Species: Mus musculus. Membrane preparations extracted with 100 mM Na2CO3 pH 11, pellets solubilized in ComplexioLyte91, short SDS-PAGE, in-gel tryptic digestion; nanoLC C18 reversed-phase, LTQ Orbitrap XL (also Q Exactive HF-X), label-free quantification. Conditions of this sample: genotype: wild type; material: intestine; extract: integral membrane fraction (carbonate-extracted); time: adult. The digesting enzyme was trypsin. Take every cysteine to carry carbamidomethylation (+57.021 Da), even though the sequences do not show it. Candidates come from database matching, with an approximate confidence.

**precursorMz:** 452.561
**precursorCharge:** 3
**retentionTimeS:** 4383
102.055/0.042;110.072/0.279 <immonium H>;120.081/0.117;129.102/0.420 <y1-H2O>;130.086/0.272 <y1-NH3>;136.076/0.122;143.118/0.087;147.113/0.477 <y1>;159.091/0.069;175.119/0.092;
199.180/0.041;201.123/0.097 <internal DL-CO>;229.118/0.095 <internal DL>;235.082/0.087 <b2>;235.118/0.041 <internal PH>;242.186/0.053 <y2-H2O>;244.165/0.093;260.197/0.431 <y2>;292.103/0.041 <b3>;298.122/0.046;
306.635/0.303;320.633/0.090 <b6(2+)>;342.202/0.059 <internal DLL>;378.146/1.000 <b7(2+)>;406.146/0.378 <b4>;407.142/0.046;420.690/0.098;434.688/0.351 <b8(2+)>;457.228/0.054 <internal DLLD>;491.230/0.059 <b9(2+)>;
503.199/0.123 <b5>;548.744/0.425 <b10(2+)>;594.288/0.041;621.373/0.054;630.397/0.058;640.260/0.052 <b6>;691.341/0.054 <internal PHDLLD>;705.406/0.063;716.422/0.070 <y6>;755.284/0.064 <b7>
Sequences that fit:
#1 HN[Ammonia-loss]GNPHDLLDIK (65%)
#2 HNGN[Ammonia-loss]PHDLLDIK (10%)
These differ only in where the modification sits.
Observed mass: 1354.661 Da